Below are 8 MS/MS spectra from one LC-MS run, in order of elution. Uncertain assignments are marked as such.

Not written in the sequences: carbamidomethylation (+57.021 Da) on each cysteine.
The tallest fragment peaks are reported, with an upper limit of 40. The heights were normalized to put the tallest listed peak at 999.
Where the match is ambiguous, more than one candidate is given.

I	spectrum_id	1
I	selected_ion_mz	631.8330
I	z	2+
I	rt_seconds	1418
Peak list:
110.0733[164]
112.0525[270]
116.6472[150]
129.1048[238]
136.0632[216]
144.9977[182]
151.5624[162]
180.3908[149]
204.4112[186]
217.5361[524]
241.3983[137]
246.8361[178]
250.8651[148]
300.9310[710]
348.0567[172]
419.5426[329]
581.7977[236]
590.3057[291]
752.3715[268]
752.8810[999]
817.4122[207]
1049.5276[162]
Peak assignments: nothing assigned
Best candidate: no peptide assigned

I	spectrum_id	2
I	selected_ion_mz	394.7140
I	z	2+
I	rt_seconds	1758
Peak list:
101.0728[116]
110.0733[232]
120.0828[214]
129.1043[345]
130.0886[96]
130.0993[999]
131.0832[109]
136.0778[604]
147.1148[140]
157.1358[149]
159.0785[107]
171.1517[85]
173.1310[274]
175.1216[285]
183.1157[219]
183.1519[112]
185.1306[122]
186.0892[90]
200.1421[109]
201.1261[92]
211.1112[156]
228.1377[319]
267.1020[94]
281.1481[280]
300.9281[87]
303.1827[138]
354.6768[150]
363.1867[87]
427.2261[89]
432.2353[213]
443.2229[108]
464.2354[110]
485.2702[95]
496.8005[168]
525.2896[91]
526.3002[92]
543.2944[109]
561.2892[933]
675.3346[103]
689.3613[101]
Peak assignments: nothing assigned
Best candidate: unidentified

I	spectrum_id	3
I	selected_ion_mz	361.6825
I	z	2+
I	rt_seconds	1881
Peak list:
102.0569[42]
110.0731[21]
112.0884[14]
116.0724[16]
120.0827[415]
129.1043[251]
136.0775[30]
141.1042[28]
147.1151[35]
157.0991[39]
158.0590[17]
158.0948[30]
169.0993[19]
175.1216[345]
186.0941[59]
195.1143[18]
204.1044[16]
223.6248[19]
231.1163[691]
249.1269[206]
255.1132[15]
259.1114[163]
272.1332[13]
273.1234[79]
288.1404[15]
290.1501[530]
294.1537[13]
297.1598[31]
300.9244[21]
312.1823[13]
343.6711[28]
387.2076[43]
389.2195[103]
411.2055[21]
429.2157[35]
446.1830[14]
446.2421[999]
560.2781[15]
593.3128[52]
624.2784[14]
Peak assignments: nothing assigned
Best candidate: no reliable match

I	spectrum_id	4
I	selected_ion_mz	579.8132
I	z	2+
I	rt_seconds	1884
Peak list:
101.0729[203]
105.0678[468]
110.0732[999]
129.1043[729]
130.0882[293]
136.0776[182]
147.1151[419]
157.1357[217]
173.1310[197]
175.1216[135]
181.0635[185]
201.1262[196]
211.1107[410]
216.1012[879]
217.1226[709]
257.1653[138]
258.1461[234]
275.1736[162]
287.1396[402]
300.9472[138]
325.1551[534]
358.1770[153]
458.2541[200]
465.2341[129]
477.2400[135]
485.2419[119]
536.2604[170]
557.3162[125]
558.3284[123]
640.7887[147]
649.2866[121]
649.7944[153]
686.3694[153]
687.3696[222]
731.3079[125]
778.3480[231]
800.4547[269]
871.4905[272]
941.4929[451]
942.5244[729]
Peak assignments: 147.12 is y1 +K, 485.24 is b4, 130.09 is y1-17
Best candidate: (+42.01)-QKGEVEEAVK
Estimated confidence: tentative, 40%
Competing matches: none close

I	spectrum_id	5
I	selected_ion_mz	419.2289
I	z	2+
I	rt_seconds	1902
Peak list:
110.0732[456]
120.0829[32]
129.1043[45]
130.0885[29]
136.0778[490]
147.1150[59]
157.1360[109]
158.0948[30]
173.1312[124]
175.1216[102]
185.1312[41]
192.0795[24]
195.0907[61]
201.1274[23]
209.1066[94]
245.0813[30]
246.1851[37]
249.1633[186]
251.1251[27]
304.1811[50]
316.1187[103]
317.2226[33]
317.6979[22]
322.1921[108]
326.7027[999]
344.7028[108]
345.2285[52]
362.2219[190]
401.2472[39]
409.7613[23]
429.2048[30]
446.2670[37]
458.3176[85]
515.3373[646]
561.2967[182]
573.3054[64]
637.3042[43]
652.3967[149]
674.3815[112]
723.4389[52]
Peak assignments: 147.12 is y1 +K, 246.19 is y2 +V, 317.22 is y3 +A, 446.27 is y4 +E, 561.30 is y5 +D, 674.38 is y6 +L, 129.10 is y1-18, 130.09 is y1-17, 249.16 is a2, 316.12 is DEA internal, 429.20 is LDEA internal, 136.08 is immonium Y
Best candidate: YLDEAVK
Estimated confidence: confident, 98%
Competing matches: none close

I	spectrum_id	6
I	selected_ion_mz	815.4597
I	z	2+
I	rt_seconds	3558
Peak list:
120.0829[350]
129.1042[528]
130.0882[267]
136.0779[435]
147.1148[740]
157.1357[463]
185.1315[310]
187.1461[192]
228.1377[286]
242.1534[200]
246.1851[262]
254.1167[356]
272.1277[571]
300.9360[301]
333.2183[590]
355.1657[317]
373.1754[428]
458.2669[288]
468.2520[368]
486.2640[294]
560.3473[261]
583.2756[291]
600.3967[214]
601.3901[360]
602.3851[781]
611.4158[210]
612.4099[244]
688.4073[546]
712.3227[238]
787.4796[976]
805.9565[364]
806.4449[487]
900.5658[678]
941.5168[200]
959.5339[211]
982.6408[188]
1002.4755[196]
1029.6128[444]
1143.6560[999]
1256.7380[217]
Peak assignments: nothing assigned
Best candidate: not identified

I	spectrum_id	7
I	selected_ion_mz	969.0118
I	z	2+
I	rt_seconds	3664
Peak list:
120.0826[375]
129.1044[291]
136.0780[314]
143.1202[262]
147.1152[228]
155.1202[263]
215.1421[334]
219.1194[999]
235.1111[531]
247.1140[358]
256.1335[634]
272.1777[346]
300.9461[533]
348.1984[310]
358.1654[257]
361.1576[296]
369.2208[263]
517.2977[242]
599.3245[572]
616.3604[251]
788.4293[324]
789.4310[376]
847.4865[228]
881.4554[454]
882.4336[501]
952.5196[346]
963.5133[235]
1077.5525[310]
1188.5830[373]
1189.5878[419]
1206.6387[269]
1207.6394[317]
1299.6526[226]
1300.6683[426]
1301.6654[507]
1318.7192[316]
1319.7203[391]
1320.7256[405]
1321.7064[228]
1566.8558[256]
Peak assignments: nothing assigned
Best candidate: none found

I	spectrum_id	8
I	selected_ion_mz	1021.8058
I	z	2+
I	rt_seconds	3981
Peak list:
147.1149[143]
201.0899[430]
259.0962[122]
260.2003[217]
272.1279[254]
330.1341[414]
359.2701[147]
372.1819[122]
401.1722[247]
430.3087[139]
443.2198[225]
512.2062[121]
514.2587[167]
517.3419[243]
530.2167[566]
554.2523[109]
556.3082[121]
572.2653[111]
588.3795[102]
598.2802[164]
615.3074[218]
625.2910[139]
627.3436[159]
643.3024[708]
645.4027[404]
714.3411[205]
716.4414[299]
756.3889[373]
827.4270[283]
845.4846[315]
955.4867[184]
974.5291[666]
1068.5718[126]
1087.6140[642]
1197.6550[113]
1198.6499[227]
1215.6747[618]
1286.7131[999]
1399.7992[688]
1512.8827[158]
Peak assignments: nothing assigned
Best candidate: no reliable match

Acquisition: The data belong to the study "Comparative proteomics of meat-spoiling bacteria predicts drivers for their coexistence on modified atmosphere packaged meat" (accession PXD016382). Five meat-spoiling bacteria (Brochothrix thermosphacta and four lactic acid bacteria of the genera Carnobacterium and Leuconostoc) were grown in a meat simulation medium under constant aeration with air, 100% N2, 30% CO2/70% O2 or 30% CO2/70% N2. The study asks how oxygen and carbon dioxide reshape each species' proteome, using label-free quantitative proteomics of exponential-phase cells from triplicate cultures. Experimental condition: material: bacterial cells; medium: meat simulation medium; time: exponential growth phase. The peptides result from digestion with trypsin. The fragmentation method was HCD, and the measurements were made on Q Exactive HF-X.